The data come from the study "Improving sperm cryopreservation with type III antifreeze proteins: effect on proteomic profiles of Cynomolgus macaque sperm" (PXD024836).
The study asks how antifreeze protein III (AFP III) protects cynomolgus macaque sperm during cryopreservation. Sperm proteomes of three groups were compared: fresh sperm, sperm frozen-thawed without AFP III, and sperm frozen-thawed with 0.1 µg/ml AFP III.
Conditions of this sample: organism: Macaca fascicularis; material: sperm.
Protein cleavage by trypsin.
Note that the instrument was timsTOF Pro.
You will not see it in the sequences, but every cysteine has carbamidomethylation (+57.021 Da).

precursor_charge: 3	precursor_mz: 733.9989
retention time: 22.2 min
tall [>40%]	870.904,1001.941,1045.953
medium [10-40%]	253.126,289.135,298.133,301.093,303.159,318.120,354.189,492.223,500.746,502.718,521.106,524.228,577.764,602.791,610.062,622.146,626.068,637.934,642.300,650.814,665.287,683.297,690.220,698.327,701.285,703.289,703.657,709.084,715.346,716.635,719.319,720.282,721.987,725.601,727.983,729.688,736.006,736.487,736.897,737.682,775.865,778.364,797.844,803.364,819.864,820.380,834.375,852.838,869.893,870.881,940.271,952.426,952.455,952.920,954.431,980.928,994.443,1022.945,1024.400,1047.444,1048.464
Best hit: QS[Dehydrated]TYTSSYPRPPSCALSCR
Posterior probability: 0.30
Competing matches: QST[Dehydrated]YTSSYPRPPSCALSCR (0.05); something unlisted (0.65)
Observed mass: 2198.975 Da
Assignments (first sequence):
318.120  y2-NH3
524.228  y9^2
642.300  y11-NH3^2
650.814  y11^2
720.282  b7-NH3
727.983  precursor-H2O^3
775.865  y13^2
797.844  b14^2
869.893  y15^2
1001.941  y17^2
1047.444  y9